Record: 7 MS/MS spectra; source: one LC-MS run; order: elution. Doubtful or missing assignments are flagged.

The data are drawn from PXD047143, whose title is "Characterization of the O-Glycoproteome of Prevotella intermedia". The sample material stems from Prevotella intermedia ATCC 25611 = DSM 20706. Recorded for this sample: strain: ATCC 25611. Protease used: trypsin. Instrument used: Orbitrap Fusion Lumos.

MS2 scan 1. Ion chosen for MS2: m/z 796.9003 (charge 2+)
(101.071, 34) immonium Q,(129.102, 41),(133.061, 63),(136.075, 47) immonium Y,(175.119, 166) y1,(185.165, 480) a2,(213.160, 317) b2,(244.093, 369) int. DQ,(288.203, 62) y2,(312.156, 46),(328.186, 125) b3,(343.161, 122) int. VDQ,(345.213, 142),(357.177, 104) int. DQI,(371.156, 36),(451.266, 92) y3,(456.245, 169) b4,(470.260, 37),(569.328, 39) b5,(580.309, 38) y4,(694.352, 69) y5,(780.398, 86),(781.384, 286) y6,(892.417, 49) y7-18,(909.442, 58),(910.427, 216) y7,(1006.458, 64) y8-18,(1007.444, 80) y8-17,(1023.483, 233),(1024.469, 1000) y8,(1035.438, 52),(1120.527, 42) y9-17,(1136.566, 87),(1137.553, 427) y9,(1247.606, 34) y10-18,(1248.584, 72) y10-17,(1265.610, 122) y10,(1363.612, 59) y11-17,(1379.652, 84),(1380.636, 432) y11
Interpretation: LVDQINESNQ(+0.98)YIR
Conf.: fairly confident
Other possibilities: LVDQINESN(+0.98)QYIR [doubtful]
Mods: deamidation on Q10
Formula: C68H109N19O25
Calculated mass: 1591.7842 Da
Mass error: +1.2 ppm
Precursor neutral mass: 1591.786 Da

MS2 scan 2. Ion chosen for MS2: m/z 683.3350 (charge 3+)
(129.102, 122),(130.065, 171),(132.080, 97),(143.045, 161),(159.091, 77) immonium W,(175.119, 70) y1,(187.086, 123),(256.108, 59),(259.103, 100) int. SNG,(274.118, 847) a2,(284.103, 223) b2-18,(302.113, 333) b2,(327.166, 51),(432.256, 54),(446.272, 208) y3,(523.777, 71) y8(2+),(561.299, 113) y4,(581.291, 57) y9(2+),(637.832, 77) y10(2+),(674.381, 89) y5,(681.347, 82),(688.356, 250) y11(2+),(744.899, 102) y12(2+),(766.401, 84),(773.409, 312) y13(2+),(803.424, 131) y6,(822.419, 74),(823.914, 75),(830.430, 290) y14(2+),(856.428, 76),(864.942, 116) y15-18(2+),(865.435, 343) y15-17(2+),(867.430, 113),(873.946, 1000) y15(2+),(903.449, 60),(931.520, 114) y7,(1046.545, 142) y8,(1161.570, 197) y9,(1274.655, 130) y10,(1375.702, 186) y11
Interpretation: DWSNGLTLDDKEIDKE(+14.02)R
Conf.: leaning
Other possibilities: DWSNGLTLDDKEID(+14.02)KER [doubtful]
Precursor neutral mass: 2046.983 Da

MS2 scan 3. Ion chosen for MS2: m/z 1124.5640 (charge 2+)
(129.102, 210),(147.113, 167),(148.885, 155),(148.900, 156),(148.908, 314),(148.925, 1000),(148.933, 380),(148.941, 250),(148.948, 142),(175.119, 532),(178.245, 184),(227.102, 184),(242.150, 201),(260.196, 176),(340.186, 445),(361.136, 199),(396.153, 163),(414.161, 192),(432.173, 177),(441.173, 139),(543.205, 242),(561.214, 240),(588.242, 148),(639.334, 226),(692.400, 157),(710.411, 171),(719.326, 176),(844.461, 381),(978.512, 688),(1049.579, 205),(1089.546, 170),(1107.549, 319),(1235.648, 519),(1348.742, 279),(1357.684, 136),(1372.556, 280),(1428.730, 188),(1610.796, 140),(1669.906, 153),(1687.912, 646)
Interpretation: not identified
Precursor neutral mass: 2247.113 Da

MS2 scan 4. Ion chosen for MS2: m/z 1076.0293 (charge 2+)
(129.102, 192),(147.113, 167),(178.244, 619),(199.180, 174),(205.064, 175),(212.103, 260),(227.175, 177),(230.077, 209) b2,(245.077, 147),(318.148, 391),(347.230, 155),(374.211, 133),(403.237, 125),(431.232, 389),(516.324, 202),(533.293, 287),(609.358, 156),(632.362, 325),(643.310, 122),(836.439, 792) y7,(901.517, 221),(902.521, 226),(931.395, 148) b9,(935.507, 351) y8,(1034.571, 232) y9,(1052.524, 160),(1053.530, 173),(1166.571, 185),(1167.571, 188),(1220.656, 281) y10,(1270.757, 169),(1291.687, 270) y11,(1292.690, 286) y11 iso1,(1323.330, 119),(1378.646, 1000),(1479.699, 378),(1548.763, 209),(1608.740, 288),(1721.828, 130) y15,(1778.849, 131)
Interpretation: NN(+0.98)LSESDVAWVVPHEANLR
Conf.: tentative
Other possibilities: N(+0.98)NLSESDVAWVVPHEANLR [doubtful]
Taxon: Prevotella intermedia
Precursor neutral mass: 2150.044 Da

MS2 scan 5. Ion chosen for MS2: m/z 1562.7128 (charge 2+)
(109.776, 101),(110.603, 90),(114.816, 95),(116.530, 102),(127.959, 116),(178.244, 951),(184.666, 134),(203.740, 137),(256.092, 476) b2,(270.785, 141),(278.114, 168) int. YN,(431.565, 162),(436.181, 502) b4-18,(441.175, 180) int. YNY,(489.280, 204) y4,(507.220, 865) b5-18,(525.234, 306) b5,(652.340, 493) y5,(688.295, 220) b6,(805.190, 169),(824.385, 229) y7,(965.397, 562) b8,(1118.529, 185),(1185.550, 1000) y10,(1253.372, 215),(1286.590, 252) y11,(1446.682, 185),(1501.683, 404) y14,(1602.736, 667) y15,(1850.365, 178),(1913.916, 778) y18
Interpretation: (+26.02)-DNPTAYNYVM(+15.99)PTITGGTTPYTGDYVQSR
Conf.: tentative
Precursor neutral mass: 3123.411 Da

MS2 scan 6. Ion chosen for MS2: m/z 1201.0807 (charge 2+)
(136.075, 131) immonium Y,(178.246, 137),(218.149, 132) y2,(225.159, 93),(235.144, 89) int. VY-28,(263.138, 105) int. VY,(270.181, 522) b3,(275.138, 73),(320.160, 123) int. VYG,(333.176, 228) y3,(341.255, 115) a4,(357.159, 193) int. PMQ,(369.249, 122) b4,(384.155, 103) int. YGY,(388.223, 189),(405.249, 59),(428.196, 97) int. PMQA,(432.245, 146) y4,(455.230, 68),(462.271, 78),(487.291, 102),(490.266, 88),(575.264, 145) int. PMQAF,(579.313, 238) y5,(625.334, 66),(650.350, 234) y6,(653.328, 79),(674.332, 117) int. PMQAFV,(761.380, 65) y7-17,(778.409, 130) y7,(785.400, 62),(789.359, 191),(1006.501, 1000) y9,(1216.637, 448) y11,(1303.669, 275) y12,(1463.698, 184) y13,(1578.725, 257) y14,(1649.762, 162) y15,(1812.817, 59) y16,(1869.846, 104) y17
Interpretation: VGIVYGYAN(+0.98)C(+57.02)SPLPMQAFVDAK
Conf.: confident
Mods: deamidation on N9 and carbamidomethylation on C10
Formula: C109H165N25O32S2
Calculated mass: 2400.1494 Da
Mass error: -1.1 ppm
Precursor neutral mass: 2400.147 Da

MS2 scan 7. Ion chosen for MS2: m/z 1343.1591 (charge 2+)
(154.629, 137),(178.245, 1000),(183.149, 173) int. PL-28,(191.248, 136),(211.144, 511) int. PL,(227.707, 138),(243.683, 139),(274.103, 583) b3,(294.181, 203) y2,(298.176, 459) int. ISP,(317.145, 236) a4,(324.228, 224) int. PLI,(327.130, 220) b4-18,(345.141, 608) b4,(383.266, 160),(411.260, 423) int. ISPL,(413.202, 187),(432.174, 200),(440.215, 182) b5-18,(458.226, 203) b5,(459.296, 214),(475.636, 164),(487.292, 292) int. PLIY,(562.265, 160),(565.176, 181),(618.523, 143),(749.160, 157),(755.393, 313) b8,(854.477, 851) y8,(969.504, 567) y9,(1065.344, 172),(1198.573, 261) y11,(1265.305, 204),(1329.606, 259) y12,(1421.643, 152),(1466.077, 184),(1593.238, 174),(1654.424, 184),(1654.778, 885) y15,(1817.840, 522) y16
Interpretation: SADAISPLIYPDLMNDN(+0.98)GFATALFK
Conf.: fairly confident
Mods: deamidation on N17
Formula: C122H185N27O39S
Calculated mass: 2684.3044 Da
Mass error: -0.3 ppm
Precursor neutral mass: 2684.304 Da